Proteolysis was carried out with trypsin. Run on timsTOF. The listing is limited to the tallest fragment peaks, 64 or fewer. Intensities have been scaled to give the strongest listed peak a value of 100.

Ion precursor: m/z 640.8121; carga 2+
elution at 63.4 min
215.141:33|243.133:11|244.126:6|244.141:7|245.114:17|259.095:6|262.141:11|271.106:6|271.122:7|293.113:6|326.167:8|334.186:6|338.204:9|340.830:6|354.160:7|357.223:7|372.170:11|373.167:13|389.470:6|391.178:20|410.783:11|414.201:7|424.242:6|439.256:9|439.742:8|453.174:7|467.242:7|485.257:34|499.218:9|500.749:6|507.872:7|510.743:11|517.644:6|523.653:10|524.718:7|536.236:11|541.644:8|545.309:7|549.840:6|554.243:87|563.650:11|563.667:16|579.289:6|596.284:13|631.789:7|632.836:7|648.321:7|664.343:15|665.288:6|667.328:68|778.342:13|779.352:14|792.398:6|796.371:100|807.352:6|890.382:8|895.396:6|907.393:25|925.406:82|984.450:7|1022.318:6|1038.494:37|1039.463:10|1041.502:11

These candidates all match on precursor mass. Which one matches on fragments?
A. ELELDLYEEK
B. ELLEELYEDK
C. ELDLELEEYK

B. Looking at matched b and y ions, we get 5 for A, 9 for B and 2 for C.

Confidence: secure
Annotation: 262.141 y2, 391.178 y3, 554.243 y4, 667.328 y5, 796.371 y6, 925.406 y7, 1038.494 y8, 243.133 b2, 485.257 b4, 244.126 y2-H2O, 245.114 y2-NH3, 373.167 y3-H2O, 536.236 y4-H2O, 779.352 y6-NH3, 907.393 y7-H2O, 510.743 y8-H2O²⁺, 338.204 b3-H2O, 467.242 b4-H2O, 596.284 b5-H2O, 215.141 a2, 293.113 internal YE